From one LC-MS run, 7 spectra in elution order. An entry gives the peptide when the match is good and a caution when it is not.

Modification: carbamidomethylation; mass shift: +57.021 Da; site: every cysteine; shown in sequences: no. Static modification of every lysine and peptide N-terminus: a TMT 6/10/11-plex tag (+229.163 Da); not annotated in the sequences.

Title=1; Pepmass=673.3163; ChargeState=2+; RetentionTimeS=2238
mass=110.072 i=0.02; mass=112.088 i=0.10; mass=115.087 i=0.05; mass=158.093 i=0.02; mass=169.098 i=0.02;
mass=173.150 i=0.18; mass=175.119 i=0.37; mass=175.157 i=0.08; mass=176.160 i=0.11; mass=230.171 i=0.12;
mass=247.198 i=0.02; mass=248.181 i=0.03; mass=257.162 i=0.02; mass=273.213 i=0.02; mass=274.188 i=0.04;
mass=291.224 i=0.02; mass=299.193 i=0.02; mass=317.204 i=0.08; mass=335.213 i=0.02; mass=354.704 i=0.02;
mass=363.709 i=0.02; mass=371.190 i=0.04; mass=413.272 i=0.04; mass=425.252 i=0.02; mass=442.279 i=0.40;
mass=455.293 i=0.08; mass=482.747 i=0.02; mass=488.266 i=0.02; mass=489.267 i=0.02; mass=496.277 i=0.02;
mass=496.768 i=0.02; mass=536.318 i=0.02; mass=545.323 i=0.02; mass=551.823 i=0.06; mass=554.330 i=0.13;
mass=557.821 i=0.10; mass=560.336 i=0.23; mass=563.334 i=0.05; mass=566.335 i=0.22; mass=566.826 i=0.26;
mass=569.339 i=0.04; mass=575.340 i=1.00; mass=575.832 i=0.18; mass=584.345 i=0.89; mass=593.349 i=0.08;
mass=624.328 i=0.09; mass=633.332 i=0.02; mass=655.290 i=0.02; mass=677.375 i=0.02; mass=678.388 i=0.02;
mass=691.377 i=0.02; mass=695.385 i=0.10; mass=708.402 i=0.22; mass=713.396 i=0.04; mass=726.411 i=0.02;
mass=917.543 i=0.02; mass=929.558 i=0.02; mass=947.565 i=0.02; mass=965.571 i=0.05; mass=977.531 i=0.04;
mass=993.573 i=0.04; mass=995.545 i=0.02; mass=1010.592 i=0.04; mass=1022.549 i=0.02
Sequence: S(+79.97)RPSS(+79.97)PAVR
Estimated probability: 90%
Other candidates: S(+79.97)RPS(+79.97)SPAVR, 5%
Explained peaks (best match): immonium R-NH3 (112.09); y1-NH3 (158.09); y1 (175.12); tag ion (230.17); y2-NH3 (257.16); y2 (274.19); y4-NH3 (425.25); y4 (442.28); b2-H3PO4 (455.29); p-H3PO4++ (624.33); y7-H3PO4 (695.39)

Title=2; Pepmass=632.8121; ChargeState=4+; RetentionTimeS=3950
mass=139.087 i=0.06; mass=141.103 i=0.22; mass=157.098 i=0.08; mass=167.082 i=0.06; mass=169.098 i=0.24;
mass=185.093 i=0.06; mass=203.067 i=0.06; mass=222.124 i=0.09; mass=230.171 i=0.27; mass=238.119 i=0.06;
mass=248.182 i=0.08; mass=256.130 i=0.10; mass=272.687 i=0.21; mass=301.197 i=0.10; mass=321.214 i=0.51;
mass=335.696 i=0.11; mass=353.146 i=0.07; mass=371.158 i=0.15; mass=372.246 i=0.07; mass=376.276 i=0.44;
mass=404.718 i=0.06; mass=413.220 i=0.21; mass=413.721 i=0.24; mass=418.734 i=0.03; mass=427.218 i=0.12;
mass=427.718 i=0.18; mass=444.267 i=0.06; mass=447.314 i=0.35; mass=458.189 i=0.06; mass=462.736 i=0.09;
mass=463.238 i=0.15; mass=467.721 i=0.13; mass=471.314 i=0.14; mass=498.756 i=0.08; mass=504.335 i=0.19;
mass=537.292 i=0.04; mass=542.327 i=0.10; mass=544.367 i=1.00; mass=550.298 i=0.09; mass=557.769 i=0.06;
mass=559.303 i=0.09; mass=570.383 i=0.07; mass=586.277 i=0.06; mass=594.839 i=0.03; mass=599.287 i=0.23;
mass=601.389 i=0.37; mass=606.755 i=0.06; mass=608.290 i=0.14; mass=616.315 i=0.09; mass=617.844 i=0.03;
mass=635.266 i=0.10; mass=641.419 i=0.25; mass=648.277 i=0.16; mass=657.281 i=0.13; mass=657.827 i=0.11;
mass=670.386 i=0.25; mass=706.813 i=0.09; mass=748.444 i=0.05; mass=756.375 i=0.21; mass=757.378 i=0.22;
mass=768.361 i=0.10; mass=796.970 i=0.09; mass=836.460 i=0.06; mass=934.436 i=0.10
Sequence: RSS(+79.97)QPS(+79.97)PTTVPASDSPPAK
Estimated probability: 45%
Other candidates: RS(+79.97)SQPS(+79.97)PTTVPASDSPPAK, 45%
Explained peaks (best match): int PA-CO (141.10); int SP-CO (157.10); int SP-H2O (167.08); int PA (169.10); int SP (185.09); int SD (203.07); tag ion (230.17); int PAS-H2O (238.12); int PAS (256.13); y3++ (272.69); y4++ (321.21); b4-H3PO4++ (335.70); int PASD (371.16); y1 (376.28); y2 (447.31); int PASDS (458.19); b6-H3PO4++ (467.72); b3-H3PO4 (542.33); y3 (544.37); b8-H2O++ (606.76); y4 (641.42); b9-H2O++ (657.28); b4-H3PO4 (670.39); b10-H2O++ (706.81); b4 (768.36); b6-H3PO4 (934.44)

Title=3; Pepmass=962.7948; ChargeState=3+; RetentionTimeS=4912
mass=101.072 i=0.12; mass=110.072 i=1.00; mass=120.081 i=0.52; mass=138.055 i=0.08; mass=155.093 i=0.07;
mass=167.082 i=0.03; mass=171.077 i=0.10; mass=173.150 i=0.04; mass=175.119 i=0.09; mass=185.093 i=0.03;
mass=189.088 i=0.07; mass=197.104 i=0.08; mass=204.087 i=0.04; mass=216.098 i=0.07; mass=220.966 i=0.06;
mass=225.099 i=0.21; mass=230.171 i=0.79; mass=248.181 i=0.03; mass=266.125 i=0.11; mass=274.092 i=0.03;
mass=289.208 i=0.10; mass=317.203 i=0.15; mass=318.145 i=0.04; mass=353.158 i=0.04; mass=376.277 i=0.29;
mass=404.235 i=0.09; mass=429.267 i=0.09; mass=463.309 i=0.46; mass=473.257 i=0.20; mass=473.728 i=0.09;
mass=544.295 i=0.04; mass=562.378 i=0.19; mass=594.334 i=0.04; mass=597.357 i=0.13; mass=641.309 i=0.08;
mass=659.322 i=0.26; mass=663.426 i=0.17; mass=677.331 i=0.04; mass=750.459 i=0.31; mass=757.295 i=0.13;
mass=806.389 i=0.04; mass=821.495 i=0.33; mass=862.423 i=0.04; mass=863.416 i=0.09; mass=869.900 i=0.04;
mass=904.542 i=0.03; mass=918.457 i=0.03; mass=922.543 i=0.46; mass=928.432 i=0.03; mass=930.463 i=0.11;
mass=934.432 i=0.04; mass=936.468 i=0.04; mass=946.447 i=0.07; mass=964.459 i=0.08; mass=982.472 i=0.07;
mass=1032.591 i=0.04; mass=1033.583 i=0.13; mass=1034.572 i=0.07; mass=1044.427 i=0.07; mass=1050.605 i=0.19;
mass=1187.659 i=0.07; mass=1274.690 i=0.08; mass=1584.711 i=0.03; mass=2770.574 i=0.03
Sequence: SSS(+79.97)ADFGTFSTSQSHQTASTVSK
Estimated probability: 95%
Explained peaks: immonium Q (101.07); immonium H (110.07); immonium F (120.08); int ST-H2O (171.08); int ST (189.09); int SH-CO (197.10); int SQ (216.10); int SH (225.10); tag ion (230.17); int HQ (266.13); a1 (289.21); b1 (317.20); int QSH (353.16); y1 (376.28); b2 (404.24); y2 (463.31); b3-H3PO4 (473.26); b4-H3PO4 (544.30); y3 (562.38); y9++ (594.33); b5-H3PO4 (659.32); y4 (663.43); y5 (750.46); b5 (757.30); b6-H3PO4 (806.39); y6 (821.50); b7-H3PO4 (863.42); b15-H3PO4++ (869.90); y7 (922.54); b8-H3PO4 (964.46); y8-H2O (1032.59); y8-NH3 (1033.58); b8-H2O (1044.43); y8 (1050.61); y9 (1187.66); y10 (1274.69)

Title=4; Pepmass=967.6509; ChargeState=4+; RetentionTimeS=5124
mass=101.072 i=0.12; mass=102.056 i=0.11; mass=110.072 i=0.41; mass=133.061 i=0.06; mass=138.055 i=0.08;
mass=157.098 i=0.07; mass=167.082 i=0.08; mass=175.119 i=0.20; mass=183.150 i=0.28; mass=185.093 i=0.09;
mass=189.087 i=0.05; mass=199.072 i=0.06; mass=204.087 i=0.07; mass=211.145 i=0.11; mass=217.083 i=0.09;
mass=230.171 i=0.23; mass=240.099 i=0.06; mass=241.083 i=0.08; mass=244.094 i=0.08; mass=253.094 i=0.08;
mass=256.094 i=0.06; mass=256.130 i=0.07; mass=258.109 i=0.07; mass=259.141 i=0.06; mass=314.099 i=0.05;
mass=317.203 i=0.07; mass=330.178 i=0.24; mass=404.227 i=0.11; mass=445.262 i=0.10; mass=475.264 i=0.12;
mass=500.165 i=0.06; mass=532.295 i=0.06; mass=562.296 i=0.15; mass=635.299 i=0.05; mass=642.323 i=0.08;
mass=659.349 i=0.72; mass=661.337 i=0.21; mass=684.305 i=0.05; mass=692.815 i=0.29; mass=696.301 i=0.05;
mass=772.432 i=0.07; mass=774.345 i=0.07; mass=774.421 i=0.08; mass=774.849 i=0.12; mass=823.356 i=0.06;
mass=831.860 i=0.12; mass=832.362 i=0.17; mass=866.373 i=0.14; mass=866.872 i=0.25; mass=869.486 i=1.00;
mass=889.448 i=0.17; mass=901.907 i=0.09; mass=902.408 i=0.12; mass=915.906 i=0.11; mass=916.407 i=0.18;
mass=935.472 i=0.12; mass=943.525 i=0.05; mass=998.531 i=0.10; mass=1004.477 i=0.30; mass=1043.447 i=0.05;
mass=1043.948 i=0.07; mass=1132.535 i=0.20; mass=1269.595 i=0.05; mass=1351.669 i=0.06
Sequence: SQSELDDQHDYDS(+79.97)VAS(+79.97)DEDTDQEPLPSAGATR
Estimated probability: 55%
Other candidates: SQSELDDQHDYDS(+79.97)VASDEDT(+79.97)DQEPLPSAGATR, 40%
Explained peaks (best match): immonium Q (101.07); immonium E (102.06); immonium H (110.07); int PS-CO (157.10); int PS-H2O (167.08); y1 (175.12); int PL-CO (183.15); int PS (185.09); int SE-CO (189.09); int SE-H2O (199.07); int PL (211.15); int SE (217.08); tag ion (230.17); int QE-H2O (240.10); int DQ (244.09); int HD (253.09); int PSA (256.13); int QE (258.11); y2-NH3 (259.14); b1 (317.20); y7++ (330.18); y4 (404.23); b2 (445.26); y5 (475.26); b3 (532.30); y6 (562.30); b9++ (635.30); y7-NH3 (642.32); y7 (659.35); b4 (661.34); b10-NH3++ (684.31); b10++ (692.82); y8 (772.43); b11++ (774.35); b5 (774.42); b11++ M+1 (774.85); b12++ (831.86); b12++ M+1 (832.36); b13-H3PO4++ (866.37); b13-H3PO4++ M+1 (866.87); y9 (869.49); b6 (889.45); b14-H3PO4++ (915.91); b14-H3PO4++ M+1 (916.41); y10 (998.53); b7 (1004.48); b8 (1132.54); b9 (1269.60)

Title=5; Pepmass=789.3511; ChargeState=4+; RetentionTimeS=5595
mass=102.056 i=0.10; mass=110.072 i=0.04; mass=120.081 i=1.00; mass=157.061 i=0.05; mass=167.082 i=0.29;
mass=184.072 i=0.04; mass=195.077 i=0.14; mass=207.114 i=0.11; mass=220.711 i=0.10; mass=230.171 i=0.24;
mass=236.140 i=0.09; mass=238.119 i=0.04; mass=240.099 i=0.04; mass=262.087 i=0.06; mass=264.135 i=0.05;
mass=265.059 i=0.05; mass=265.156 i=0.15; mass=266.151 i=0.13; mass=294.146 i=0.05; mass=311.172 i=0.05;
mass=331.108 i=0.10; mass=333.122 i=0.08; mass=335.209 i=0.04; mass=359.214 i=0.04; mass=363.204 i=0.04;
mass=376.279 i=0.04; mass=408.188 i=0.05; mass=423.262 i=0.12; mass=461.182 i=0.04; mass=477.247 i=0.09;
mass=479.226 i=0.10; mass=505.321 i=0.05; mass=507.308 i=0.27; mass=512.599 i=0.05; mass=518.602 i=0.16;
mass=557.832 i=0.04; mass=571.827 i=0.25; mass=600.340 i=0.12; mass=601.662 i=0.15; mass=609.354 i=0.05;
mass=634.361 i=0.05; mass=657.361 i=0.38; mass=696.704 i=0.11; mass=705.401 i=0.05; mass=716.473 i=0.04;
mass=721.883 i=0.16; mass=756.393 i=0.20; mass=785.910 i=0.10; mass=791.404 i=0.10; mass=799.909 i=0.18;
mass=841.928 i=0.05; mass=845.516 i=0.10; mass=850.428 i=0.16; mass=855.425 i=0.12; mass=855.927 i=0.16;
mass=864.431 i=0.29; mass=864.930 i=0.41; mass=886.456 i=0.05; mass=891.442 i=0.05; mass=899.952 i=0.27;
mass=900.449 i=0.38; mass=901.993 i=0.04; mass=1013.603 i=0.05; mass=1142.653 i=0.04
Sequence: EKEPAEGNES(+79.97)SEAPS(+79.97)PVNAM(+15.99)NSFV
Estimated probability: 70%
Other candidates: EKEPAEGNES(+79.97)SEAPSPVNAM(+15.99)NS(+79.97)FV, 15%; EKEPAEGNESS(+79.97)EAPS(+79.97)PVNAM(+15.99)NSFV, 10%
Explained peaks (best match): immonium E (102.06); immonium F (120.08); tag ion (230.17); int M(+15.99)N (262.09); int PS(+79.97) (265.06); y2 (265.16); int PVN (311.17); int NAM(+15.99) (333.12); b1 (359.21); b3++ (423.26); int PS(+79.97)PV (461.18); b5++ (507.31); b6++ (571.83); b7++ (600.34); b8++ (657.36); b2 (716.47); b9++ (721.88); b10-H3PO4++ (756.39); b11-H3PO4++ (799.91); b3 (845.52); b12-H3PO4++ (864.43); b12-H3PO4++ M+1 (864.93); b13-H3PO4++ (899.95); b13-H3PO4++ M+1 (900.45); b5 (1013.60); b6 (1142.65)

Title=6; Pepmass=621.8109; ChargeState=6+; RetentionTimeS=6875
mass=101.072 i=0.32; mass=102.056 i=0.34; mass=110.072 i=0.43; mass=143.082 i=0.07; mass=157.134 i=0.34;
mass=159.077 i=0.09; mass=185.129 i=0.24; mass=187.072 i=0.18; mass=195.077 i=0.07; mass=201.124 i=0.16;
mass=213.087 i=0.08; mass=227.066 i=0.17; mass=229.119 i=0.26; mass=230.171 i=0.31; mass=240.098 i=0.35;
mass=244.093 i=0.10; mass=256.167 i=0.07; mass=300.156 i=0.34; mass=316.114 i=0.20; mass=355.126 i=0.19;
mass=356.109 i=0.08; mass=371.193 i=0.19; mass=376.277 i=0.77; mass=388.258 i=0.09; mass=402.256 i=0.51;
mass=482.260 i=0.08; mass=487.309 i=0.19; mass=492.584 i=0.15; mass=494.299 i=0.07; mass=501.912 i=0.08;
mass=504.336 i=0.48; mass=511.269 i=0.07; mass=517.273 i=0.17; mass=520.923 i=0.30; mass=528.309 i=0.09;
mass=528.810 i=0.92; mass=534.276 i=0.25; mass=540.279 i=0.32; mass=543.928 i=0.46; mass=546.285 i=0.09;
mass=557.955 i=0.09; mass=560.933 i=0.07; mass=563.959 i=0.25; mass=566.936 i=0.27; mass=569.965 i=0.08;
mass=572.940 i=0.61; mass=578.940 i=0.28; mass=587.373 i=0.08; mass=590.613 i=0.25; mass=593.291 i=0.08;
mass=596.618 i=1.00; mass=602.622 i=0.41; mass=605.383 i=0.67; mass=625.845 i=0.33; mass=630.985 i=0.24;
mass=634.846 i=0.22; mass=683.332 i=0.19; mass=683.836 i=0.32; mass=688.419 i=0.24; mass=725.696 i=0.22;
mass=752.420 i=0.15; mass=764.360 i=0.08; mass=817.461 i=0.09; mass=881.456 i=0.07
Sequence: KSEPSS(+79.97)PDHGSSAIEQDLAALDAEM(+15.99)TQK
Estimated probability: 95%
Explained peaks: immonium Q (101.07); immonium E (102.06); immonium H (110.07); int AA (143.08); int AI-CO (157.13); int SA (159.08); int AI (185.13); int DA (187.07); int DL-CO (201.12); int PD (213.09); int DL (229.12); tag ion (230.17); int QD (244.09); int LAA (256.17); int DLA (300.16); int DAE (316.11); int IEQ (371.19); y1 (376.28); b3++ (402.26); y2-NH3 (487.31); b5++ (494.30); b9+++ (501.91); y2 (504.34); b10+++ (520.92); b6-H3PO4++ (528.81); b12+++ (578.94); y3-H2O (587.37); b13+++ (602.62); y3 (605.38); b8-H3PO4++ (634.85); b15+++ (683.33); b8++ (683.84); y4-CH4SO (688.42); y4 (752.42); b17+++ (764.36); y5-CH4SO (817.46); y5 (881.46)

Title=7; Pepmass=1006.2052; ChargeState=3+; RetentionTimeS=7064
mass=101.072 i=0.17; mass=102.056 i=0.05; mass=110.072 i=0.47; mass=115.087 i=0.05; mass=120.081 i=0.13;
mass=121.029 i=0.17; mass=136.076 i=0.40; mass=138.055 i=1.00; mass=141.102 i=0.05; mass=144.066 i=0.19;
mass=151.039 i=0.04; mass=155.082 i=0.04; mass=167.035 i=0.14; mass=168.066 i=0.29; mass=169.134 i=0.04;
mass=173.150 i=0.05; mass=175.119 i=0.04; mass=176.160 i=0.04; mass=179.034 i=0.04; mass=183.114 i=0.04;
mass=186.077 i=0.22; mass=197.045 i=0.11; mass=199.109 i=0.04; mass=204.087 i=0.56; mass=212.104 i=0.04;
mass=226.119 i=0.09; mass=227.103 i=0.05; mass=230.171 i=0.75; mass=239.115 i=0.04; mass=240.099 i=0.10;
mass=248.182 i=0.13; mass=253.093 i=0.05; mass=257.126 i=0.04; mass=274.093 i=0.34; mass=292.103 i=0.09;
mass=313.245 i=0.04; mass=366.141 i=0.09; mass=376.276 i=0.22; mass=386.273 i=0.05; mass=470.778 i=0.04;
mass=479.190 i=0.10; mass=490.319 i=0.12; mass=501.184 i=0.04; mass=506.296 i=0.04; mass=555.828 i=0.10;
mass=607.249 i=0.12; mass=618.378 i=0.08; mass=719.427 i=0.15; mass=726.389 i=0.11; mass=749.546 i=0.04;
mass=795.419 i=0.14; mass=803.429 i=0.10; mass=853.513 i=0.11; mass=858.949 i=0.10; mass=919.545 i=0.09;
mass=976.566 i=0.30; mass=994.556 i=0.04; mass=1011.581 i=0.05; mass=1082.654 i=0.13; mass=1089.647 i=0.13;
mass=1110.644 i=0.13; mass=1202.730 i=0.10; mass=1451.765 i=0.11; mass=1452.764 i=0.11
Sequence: RGLS(+79.97)LDSAVPEDHQLLGSLTQNK
Estimated probability: 70%
Other candidates: RGLSLDS(+79.97)AVPEDHQLLGSLTQNK, 30%
Explained peaks (best match): immonium Q (101.07); immonium E (102.06); immonium H (110.07); tag ion (230.17); y1 (376.28); b1 (386.27); b7-H3PO4++ (470.78); int PEDH (479.19); y2 (490.32); b8-H3PO4++ (506.30); b9-H3PO4++ (555.83); int PEDHQ (607.25); y3 (618.38); y4 (719.43); b12-H3PO4++ (726.39); b6-H3PO4 (853.51); b14-H3PO4++ (858.95); y6 (919.55); y7 (976.57); b8-H3PO4 (1011.58); y8 (1089.65); b9-H3PO4 (1110.64); y9 (1202.73); b12-H3PO4 (1451.77); b12-H3PO4 M+1 (1452.76)

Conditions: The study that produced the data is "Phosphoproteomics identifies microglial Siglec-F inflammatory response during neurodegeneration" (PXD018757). The sample is from Mus musculus. Sample conditions: method: TMT labelled, phosphopeptide enrichment, LC-MS/MS. Protease: trypsin. Fragmentation method: HCD.